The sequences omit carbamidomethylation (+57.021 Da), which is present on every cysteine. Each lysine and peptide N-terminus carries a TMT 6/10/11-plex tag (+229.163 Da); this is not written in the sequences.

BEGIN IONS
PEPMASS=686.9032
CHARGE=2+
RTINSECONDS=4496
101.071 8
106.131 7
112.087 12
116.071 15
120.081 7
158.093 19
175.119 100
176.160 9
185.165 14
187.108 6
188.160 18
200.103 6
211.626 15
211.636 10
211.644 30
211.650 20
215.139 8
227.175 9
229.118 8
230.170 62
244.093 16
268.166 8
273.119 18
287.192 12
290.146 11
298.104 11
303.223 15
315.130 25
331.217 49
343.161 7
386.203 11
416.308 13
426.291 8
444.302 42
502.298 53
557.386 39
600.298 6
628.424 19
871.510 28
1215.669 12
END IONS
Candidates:
- TLIAQDVIDR | 99%
Modified residues: only the fixed ones
Backbone bonds with an ion: 7 of 9
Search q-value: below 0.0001
Organism: Drosophila melanogaster
Measured neutral mass: 1371.792 Da
Peaks accounted for:
175.119	y1
230.170	cleaved tag
502.298	y4
331.217	b1
444.302	b2
557.386	b3
871.510	b6
315.130	int AQD
158.093	y1-NH3
628.424	b4
273.119	y2-NH3
244.093	int QD
303.223	a1
416.308	a2
112.087	imm. R-NH3
386.203	y3-NH3
290.146	y2
227.175	int LI
426.291	b2-H2O
229.118	int ID
101.071	imm. Q
343.161	int QDV
600.298	y5-NH3
200.103	int AQ

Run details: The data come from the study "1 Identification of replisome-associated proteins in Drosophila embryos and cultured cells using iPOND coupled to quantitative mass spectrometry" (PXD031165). The sample derives from Drosophila melanogaster. Sample details: material: whole embryos; time: 3-5 h after egg laying (post-MZT); extract: iPOND streptavidin pull-down of EdU-labelled nascent chromatin; multiplexed conditions: EdU pulse and thymidine chase replicates. Protease used: trypsin. Fragmentation technique: HCD.